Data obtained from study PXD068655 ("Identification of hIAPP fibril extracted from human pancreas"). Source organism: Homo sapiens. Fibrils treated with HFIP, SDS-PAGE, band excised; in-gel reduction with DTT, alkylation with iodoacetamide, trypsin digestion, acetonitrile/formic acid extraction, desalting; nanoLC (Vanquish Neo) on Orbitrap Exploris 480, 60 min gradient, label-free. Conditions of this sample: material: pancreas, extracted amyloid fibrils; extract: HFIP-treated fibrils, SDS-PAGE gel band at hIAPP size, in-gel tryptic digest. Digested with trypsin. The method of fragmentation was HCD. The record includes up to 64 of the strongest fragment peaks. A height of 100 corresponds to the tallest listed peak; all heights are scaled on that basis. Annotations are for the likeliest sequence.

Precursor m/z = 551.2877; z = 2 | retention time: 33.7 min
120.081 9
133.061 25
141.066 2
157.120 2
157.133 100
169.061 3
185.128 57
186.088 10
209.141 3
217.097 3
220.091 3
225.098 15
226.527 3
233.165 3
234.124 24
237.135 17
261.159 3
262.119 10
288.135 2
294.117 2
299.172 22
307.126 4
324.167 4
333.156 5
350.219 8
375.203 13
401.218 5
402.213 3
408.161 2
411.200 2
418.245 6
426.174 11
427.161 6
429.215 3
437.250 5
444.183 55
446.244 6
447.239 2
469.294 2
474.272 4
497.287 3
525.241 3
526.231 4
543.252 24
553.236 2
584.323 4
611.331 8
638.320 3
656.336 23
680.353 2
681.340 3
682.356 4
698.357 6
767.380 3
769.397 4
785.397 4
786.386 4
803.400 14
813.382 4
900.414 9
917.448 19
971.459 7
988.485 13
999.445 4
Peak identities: y1 +N 133.061, y2 +S 220.091, y3 +S 307.126, y4 +H 444.183, y5 +V 543.252, y6 +L 656.336, y7 +F 803.400, y8 +N 917.448, y9 +A 988.485, b2 +LA 185.128, b3 +N 299.172, b4 +F 446.244, y4-H2O 426.174, y4-NH3 427.161, y5-H2O 525.241, y5-NH3 526.231, y6-H2O 638.320, y7-H2O 785.397, y8-NH3 900.414, y9-NH3 971.459, b4-NH3 429.215, a2 157.133, a4 418.245, int AN 186.088, int VH-CO 209.141, int HS 225.098, int FL-CO 233.165, int NF-CO 234.124, int VH 237.135, int FL 261.159, int NF 262.119, int VHS 324.167, int ANF 333.156, int LVH 350.219, int NFL 375.203, int VHSS 411.200, int LVHS 437.250, int NFLV 474.272, int FLVH 497.287, F immonium 120.081
First choice: LANFLVHSSN
Est. probability: 0.99
Mods: none | Molecular formula: C49H76N14O15 | Calculated mass: 1100.5615 Da | Precursor error: -0.6 ppm | Explained intensity: 87% | Cleavages seen: 9 of 9 | Taxon: Homo sapiens | Precursor neutral mass: 1100.561 Da | Peptide ends: one end was not made by the enzyme | Order taken from the database: none